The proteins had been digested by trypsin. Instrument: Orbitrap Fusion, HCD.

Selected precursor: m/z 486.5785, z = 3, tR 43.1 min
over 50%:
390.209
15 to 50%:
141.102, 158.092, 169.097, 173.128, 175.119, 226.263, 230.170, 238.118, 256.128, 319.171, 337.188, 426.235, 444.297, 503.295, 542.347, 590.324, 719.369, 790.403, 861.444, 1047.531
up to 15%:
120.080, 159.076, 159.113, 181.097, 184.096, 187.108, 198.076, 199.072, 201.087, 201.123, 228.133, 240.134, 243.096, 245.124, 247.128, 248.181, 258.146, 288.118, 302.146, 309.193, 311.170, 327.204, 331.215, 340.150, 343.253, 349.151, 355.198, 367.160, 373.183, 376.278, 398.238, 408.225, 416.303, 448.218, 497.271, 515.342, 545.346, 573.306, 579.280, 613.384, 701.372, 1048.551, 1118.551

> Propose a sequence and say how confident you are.
[+42.0106]-AEPASVAAESLAGSR
Posterior probability: 99%

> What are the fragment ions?
141.102 [internal PA-CO], 158.092 [y1-NH3+], 159.076 [internal AS], 159.113 [internal SV-CO], 169.097 [internal PA], 173.128 [internal SL-CO], 175.119 [y1+], 187.108 [internal SV], 201.087 [internal AE], 201.123 [internal SL], 238.118 [internal PAS-H2O], 240.134 [internal ASV-H2O], 243.096 [b2+], 245.124 [y2-NH3+], 256.128 [internal PAS], 258.146 [internal ASV], 288.118 [internal AES], 302.146 [y3-NH3+], 319.171 [y3+], 340.150 [b3+], 355.198 [internal PASV], 373.183 [y4-NH3+], 390.209 [y4+], 426.235 [internal PASVA], 497.271 [internal PASVAA], 503.295 [y5+], 573.306 [y6-NH3+], 579.280 [b6-H2O+], 590.324 [y6+], 719.369 [y7+], 790.403 [y8+], 861.444 [y9+], 1047.531 [y11+]